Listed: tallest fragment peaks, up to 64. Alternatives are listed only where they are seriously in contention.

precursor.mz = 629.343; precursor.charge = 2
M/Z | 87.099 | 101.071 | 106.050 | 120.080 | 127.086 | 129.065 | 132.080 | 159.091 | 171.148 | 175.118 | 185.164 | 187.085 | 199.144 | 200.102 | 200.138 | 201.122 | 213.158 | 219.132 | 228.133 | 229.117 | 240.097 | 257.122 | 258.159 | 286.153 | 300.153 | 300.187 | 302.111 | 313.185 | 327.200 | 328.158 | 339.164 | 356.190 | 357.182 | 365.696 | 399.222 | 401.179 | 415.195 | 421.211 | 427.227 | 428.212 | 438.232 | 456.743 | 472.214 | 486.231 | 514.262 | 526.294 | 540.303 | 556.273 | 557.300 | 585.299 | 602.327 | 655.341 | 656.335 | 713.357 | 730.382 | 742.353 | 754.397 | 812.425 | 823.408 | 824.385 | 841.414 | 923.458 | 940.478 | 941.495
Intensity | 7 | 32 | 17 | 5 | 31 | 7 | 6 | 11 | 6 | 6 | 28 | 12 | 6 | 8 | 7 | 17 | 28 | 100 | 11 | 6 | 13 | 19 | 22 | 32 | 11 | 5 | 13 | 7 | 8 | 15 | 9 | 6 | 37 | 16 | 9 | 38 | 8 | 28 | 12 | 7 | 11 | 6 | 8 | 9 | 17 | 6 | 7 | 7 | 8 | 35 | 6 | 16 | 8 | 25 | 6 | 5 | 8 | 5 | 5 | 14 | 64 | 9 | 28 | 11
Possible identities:
1) VWDLAQQVVLS: 99%
Intensity explained: 70% | Backbone bonds with an ion: 9 of 10 | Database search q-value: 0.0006 | Protein match: Methylosome protein WDR77 (WDR77, Q9BQA1) | Protein positions: 151-161 | Protein's organism: Homo sapiens | Measured neutral mass: 1256.671 Da
Ion assignments:
y1	106.05
y2	219.13
b2	286.15
b3	401.18
b4	514.26
b5	585.30
b6	713.36
b7	841.41
b8	940.48
y2-H2O	201.12
y3-H2O	300.19
b7-H2O	823.41
b7-NH3	824.39
b8-NH3	923.46
a2	258.16
VV-CO internal	171.15
VL-CO internal	185.16
VV internal	199.14
AQ internal	200.10
QV-CO internal	200.14
VL internal	213.16
QV internal	228.13
DL internal	229.12
QQ internal	257.12
DLA internal	300.15
WD internal	302.11
LAQ internal	313.19
QVV internal	327.20
AQQ internal	328.16
QQV internal	356.19
WDL internal	415.20
AQQV internal	427.23
DLAQ internal	428.21
WDLA internal	486.23
immonium Q	101.07
immonium W	159.09

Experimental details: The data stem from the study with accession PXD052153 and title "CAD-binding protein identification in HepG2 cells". Organism(s): Homo sapiens. The protease used was trypsin. Instrument: Q Exactive, HCD.